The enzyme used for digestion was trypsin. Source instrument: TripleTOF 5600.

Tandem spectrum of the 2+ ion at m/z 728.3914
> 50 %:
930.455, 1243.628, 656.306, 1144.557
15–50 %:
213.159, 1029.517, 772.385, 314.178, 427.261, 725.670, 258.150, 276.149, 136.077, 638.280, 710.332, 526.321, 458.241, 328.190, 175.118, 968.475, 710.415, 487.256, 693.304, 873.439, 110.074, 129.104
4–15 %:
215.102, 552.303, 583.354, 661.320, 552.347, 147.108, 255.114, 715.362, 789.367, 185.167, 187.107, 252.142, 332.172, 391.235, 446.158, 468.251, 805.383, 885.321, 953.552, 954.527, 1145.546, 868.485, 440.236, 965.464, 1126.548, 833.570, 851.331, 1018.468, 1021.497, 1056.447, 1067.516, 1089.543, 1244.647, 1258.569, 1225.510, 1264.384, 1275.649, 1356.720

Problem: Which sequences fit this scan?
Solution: VLVDVGTGYYIEK
How sure: 0.99
Other candidates: none

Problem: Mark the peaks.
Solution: [(552.303, "y4"), (715.362, "y5"), (772.385, "y6"), (873.439, "y7"), (930.455, "y8"), (1029.517, "y9"), (1144.557, "y10"), (1243.628, "y11"), (1356.720, "y12"), (213.159, "b2"), (427.261, "b4"), (526.321, "b5"), (583.354, "b6"), (258.150, "y2-H2O"), (1126.548, "y10-H2O"), (185.167, "a2"), (187.107, "internal-VD-CO"), (215.102, "internal-VD"), (136.077, "imm. Y")]

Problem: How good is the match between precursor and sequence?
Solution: Expected m/z 728.3901; deviation +1.8 ppm.

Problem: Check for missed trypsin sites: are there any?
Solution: Missed sites: 0.